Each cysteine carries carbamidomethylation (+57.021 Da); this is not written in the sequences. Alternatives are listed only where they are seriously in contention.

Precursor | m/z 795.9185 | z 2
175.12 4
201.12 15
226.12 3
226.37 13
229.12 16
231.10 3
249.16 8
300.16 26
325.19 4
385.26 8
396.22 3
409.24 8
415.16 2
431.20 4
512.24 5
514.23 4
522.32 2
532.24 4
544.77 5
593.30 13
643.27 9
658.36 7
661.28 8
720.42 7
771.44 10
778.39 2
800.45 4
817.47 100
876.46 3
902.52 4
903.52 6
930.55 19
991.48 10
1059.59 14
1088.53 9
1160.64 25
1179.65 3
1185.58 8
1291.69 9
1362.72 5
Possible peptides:
1. DIAMTELPPTHPIR (0.99)
Molecular formula: C70H115N19O21S | Precursor error: -0.7 ppm | Matched intensity: 70% | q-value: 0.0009 | Source protein: 14-3-3 protein epsilon (YWHAE, P62258) | Organism: Homo sapiens | Observed mass: 1589.822 Da | Termini: one end was not made by the enzyme
Marked peaks: y(1) (175.12); y(3) (385.26); y(4) (522.32); y(6) (720.42); y(7) (817.47); y(7)++ (409.24); y(8) (930.55); y(9) (1059.59); y(10) (1160.64); y(11) (1291.69); y(12) (1362.72); b(2) (229.12); b(3) (300.16); b(4) (431.20); b(5) (532.24); y(7)-NH3 (800.45); b(5)-H2O (514.23); b(6)-H2O (643.27); a(2) (201.12); internal TE (231.10)

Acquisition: Source organism: Homo sapiens. Digest: trypsin. Run on Orbitrap Exploris 480, fragmented with HCD.